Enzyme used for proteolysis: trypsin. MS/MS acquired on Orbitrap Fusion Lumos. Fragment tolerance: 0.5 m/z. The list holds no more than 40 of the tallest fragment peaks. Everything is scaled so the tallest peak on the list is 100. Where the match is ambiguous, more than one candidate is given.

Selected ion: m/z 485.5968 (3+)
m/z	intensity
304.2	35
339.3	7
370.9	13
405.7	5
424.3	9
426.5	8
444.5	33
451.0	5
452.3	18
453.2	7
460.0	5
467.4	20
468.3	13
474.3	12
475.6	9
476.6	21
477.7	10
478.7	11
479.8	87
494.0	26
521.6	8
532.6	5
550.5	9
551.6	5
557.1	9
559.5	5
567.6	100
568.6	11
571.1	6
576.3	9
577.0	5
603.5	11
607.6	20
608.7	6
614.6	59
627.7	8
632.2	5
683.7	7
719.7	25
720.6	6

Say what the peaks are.
y2: 304.2
b3-NH3: 339.3
y6++: 370.9
y7++: 444.5
b4-NH3: 452.3
b4-NH3 isotope: 453.2
precursor-H2O+++: 479.8
y8++: 494.0
y4: 532.6
y9++ or b5-H2O: 550.5
b10-H2O++: 567.6
b10++: 576.3
y5: 603.5
y10++: 607.6

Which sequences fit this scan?
QLNLVFHALDER
Confidence in the match: 99%
Not ruled out: n/a